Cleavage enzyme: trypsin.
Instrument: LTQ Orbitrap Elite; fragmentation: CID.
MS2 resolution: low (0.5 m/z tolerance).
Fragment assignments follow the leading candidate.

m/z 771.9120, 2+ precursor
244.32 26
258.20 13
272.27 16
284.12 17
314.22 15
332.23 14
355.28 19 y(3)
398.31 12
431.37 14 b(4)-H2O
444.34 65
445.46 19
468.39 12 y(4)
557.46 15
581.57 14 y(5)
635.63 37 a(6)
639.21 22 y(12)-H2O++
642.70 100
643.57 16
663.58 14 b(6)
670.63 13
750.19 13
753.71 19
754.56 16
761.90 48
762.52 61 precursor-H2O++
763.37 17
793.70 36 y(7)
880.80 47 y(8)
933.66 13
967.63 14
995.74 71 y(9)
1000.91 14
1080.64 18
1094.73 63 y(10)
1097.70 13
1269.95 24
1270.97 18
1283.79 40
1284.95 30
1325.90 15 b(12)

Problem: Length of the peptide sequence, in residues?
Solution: Peptide length = 14 residues.

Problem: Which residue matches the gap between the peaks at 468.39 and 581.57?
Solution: Between the peaks lies a gap of 113.18, matching leucine or isoleucine (L/I), for which the residue mass is 113.08.

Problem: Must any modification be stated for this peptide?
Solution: No, nothing to report.

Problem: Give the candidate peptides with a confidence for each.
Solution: FTTVVDSPDLIHAK - confident, 99%

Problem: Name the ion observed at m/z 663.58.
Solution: Assignment for m/z 663.58: b(6), i.e. the first 6 residues (FTTVVD), charge 1+.

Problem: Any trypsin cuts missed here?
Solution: Missed cleavages: none.

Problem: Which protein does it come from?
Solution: Nebulin-related-anchoring protein (Nrap, Q80XB4), residues 1453 to 1466.